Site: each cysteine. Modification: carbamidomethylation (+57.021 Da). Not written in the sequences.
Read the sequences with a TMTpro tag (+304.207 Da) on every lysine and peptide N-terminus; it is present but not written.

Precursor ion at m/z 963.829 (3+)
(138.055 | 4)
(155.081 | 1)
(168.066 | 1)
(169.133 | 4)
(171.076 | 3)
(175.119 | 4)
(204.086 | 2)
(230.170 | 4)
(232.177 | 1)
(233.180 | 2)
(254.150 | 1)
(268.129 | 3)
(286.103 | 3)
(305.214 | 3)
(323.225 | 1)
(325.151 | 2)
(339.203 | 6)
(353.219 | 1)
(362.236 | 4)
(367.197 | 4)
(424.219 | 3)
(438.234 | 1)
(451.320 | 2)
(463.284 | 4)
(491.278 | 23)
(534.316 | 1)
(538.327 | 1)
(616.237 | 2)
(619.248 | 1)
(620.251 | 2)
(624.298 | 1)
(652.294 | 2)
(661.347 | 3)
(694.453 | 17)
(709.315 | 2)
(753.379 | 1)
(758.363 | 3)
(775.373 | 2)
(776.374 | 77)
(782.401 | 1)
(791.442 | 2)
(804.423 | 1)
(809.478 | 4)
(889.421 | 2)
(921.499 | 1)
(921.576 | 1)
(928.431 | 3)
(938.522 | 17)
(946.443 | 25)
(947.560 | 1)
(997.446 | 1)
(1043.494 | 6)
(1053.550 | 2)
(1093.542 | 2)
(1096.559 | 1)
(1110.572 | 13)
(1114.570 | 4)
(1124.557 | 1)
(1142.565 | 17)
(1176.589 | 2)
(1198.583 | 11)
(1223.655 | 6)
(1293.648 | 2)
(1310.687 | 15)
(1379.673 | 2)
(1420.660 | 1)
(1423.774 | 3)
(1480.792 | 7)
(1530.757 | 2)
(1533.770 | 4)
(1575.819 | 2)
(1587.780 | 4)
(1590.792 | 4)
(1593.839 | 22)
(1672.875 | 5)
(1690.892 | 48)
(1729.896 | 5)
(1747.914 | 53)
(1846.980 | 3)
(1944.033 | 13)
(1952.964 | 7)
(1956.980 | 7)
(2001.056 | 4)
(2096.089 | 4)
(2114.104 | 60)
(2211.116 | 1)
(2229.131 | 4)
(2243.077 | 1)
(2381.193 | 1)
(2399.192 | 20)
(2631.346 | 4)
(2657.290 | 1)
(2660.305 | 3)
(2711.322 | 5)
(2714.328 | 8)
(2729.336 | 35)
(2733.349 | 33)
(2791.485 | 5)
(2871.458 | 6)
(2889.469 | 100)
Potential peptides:
1. GEP(ox)GDP(ox)GPVGPP(ox)GLSIGDEDSKR | 0.75
Fragment matches:
  175.119 y1
  694.453 y3
  809.478 y4
  938.522 y5
  1053.550 y6
  1110.572 y7
  1223.655 y8
  1310.687 y9
  1423.774 y10
  1480.792 y11
  1593.839 y12
  1690.892 y13
  1747.914 y14
  1846.980 y15
  1944.033 y16
  2001.056 y17
  2114.104 y18
  2229.131 y19
  2399.192 y21
  362.236 b1
  491.278 b2
  661.347 b4
  776.374 b5
  889.421 b6
  946.443 b7
  1043.494 b8
  1142.565 b9
  921.499 y5-NH3
  1093.542 y7-NH3
  1293.648 y9-NH3
  1575.819 y12-H2O
  1672.875 y13-H2O
  1729.896 y14-H2O
  2096.089 y18-H2O
  2211.116 y19-H2O
  2381.193 y21-H2O
  758.363 b5-H2O
  928.431 b7-H2O
  1124.557 b9-H2O
  463.284 a2
  1114.570 a9
  2889.469 parent
  155.081 int GP
  171.076 int P(ox)G
  254.150 int GPV
  268.129 int P(ox)GP
  286.103 int P(ox)GD
  325.151 int GPP(ox)G
  367.197 int P(ox)GPV
  424.219 int P(ox)GPVG
  305.214 cleaved tag

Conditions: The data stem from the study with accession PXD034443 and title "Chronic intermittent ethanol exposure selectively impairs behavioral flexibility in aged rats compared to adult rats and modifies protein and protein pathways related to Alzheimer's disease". Biological source: Rattus norvegicus. Proteolysis was carried out with trypsin. Instrument of acquisition: Q Exactive HF.